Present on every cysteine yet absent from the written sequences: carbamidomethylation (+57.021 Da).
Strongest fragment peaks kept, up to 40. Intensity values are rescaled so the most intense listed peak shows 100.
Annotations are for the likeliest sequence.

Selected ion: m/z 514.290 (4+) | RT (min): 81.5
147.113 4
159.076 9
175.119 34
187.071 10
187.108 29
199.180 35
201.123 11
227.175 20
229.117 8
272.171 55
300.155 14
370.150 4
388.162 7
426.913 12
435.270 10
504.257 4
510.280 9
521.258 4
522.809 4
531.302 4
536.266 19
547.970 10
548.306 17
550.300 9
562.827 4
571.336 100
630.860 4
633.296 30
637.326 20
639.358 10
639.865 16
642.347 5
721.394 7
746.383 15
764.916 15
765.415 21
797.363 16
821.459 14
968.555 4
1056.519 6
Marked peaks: 175.119 = y1; 531.302 = y4; 522.809 = y8^2; 571.336 = y9^2; 639.865 = y10^2; 426.913 = y10^3; 721.394 = y11^2; 764.916 = y12^2; 510.280 = y12^3; 821.459 = y13^2; 547.970 = y13^3; 187.071 = b2; 300.155 = b3; 562.827 = y9-NH3^2; 159.076 = a2; 199.180 = internal-LI-CO; 201.123 = internal-LS; 227.175 = internal-LI; 229.117 = internal-DL; 370.150 = internal-SYH-H2O; 388.162 = internal-SYH; 548.306 = y13^3+i; 765.415 = y12^2+i
Peptide call: ADLILSYHPPIFRPMKR
Match confidence: 99%
Not ruled out: none
Bonds covered: 10 of 16; Source protein: NIF3-like protein 1 (NIF3L1, Q9GZT8); Taxon: Homo sapiens; Measured neutral mass: 2053.131 Da; Order not shown by the fragments: A1-D2, P10-R13, P14-K16

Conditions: Origin (species): Homo sapiens. Sample details: material: cultured cells; fraction: HILIC fraction 10. The sample was digested using trypsin. Fragmentation mode: HCD.